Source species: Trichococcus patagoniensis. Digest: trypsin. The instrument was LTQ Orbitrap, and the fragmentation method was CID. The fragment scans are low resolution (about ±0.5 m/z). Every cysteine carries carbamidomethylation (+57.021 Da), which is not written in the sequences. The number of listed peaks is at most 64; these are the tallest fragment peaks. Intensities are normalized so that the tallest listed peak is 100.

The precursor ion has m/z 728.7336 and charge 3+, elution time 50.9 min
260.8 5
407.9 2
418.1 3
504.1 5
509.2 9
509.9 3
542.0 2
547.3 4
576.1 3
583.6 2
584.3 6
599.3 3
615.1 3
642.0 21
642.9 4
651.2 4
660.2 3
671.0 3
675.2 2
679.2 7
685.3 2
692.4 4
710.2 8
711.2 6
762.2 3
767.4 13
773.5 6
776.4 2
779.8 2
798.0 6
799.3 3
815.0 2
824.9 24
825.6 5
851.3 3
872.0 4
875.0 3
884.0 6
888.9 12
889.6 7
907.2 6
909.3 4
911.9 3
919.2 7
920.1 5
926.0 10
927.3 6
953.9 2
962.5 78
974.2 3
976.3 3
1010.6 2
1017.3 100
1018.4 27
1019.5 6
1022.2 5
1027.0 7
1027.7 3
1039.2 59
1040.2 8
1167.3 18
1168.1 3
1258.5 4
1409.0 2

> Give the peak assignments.
418.1 is y4, 660.2 is y6 +LE, 1017.3 is y9 +PFL, 509.2 is y9^2, 1258.5 is y11 +LK, 767.4 is y13^2 +FQ, 824.9 is y14^2 +D, 888.9 is y15^2 +K, 962.5 is y16^2 +F, 1027.0 is y17^2 +E, 260.8 is b2 +ME, 407.9 is b3 +F, 798.0 is b6 +KDF, 926.0 is b7 +Q, 1039.2 is b8 +L, 1167.3 is b9 +K, 919.2 is b15^2, 1022.2 is b8-17, 642.0 is y16^3 or y6-18, 1018.4 is y9 M+1, 1040.2 is b8 M+1, 1168.1 is b9 M+1

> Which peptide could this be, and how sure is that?
MEFKDFQLKPFLLEAISK - 99%